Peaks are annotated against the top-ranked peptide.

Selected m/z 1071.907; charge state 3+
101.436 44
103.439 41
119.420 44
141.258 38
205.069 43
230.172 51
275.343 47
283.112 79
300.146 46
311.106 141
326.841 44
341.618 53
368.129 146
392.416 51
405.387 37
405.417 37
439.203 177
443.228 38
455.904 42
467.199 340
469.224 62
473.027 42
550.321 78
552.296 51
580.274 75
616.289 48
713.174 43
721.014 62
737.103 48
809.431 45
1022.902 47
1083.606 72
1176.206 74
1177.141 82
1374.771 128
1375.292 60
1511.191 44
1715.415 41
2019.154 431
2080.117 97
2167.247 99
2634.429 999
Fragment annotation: 550.321 -> y2 +C(pam)K(tmt), 2019.154 -> y14, 1083.606 -> y15(2+) +F, 2634.429 -> y19, 311.106 -> b2 +M(ox)Y, 368.129 -> b3 +G, 467.199 -> b4 +V, 580.274 -> b5 +L, 283.112 -> a2, 439.203 -> a4, 616.289 -> PWNAF internal, 230.172 -> whole tag
ID: M(ox)YGVLPWNAFPGK(tmt)VC(pam)GSNLLSIC(pam)K(tmt)
Certainty: fair, 80%
Also possible: none found
Observed mass: 3212.699 Da

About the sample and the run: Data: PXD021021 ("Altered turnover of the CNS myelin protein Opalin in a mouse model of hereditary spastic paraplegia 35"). Sampled organism(s): Mus musculus. Conditions of this sample: material: brain myelin; mixed conditions: wild type and FA2H knockout at 6, 13 and 17 months. Digestion of the proteins employed trypsin. Spectra from LTQ Orbitrap Velos. Fragment m/z values are singly charged equivalents where a charge could be assigned, and as recorded otherwise.